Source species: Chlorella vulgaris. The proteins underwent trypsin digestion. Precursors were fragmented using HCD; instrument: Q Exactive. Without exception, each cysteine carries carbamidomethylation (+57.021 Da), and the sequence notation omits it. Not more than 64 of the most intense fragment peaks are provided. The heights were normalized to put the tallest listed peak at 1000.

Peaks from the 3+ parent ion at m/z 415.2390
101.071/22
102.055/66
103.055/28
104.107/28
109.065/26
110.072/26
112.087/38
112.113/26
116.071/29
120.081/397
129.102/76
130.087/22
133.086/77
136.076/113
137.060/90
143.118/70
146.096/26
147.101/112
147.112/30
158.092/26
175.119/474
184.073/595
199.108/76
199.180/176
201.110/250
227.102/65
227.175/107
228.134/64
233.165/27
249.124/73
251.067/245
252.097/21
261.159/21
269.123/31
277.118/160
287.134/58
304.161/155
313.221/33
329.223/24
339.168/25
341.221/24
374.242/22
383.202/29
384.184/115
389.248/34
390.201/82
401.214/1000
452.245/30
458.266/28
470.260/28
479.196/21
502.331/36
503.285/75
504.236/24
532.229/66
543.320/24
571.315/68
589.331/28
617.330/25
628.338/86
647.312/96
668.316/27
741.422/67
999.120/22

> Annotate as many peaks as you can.
immonium E at 102.055 | immonium R-17 at 112.087 | immonium F at 120.081 | y1-17 at 158.092 | y1 at 175.119 | internal-PE-28 at 199.108 | a2 at 199.180 | y3(2+) at 201.110 | internal-PE at 227.102 | b2 at 227.175 | internal-LGG at 228.134 | internal-IF-28 at 233.165 | internal-FE-28 at 249.124 | internal-IF at 261.159 | internal-FE at 277.118 | y2-17 at 287.134 | y2 at 304.161 | b3 at 374.242 | y3-18 at 383.202 | y3-17 at 384.184 | internal-IFE at 390.201 | y3 at 401.214 | b4 at 503.285 | y5 at 571.315 | y6 at 628.338 | y7 at 741.422

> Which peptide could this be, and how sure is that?
LIFELGGIPER - 0.99

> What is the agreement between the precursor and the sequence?
Computed m/z 415.2397, giving -1.6 ppm error.

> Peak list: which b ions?
b2, b3 and b4.

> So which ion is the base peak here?
m/z 401.214: y3, the last 3 residues (PER), charge 1+.